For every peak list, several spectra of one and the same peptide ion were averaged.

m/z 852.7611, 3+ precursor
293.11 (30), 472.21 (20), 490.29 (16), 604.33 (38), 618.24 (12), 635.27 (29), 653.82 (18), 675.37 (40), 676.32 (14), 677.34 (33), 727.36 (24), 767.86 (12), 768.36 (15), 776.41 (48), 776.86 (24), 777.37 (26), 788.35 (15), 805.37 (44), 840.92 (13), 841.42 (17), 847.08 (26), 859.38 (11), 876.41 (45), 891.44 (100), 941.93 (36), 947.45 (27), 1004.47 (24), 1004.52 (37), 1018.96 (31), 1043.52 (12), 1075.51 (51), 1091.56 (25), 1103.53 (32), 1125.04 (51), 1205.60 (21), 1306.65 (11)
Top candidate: ANASQYGLAAGVFTNSLDTANTLTR, firm
Modified residues: none
Molecular formula: C109H174N32O39
Annotation: 490.29 [y4] | 604.33 [y5] | 675.37 [y6] | 776.41 [y7] | 891.44 [y8] | 1004.52 [y9] | 1091.56 [y10] | 1205.60 [y11] | 1306.65 [y12] | 653.82 [y12 2+] | 727.36 [y13 2+] | 840.92 [y16 2+] | 472.21 [b5] | 635.27 [b6] | 805.37 [b8] | 876.41 [b9] | 947.45 [b10] | 1004.47 [b11] | 1103.53 [b12] | 618.24 [b6-NH3] | 788.35 [b8-NH3] | 859.38 [b9-NH3] | 777.37 [a8] | 847.08 [precursor-NH3 3+] | 841.42 [y16 2+ isotope]

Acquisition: The sample under study is from Zea mays. Fragmentation was done with CID.